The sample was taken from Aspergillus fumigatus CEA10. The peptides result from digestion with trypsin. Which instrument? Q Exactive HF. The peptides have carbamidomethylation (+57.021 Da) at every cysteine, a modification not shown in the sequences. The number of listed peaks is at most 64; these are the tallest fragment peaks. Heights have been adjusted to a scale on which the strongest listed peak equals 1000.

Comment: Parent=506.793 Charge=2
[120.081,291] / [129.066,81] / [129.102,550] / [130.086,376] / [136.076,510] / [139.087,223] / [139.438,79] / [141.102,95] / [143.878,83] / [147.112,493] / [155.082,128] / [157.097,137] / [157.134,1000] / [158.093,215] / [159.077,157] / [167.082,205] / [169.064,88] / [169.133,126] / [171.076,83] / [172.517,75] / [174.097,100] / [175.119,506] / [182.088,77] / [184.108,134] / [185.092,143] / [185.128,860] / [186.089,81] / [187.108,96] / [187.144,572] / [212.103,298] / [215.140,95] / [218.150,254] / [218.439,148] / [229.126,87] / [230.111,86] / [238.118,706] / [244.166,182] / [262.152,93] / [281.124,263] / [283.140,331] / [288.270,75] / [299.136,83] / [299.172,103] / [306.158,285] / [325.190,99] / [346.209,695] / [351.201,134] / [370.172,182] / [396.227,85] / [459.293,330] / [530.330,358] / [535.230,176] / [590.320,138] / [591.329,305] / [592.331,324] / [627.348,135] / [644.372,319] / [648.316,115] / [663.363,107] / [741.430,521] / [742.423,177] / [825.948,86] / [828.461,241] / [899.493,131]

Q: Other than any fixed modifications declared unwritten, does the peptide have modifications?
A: No modification to report.

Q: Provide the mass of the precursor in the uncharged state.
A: By the relation M = (m/z − 1.00728) × 2, M is 1011.571 Da.

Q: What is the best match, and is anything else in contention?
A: IASPNAIGAAK
Reliability: 99%

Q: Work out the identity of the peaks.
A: y1-18 (129.102); y1-17 (130.086); y1 (147.112); a2 (157.134); b2 (185.128); y2 (218.150); a3 (244.166); int(SPN-18) (281.124); int(PNA) (283.140); int(SPN) (299.136); int(NAI) (299.172); y4 (346.209); b4-18 (351.201); int(ASPN) (370.172); int(PNAI) (396.227); y5 (459.293); y6 (530.330); y7-17 (627.348); y7 (644.372); y8 (741.430); y9 (828.461); y10 (899.493)

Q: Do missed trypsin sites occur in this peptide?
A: Missed sites: 0.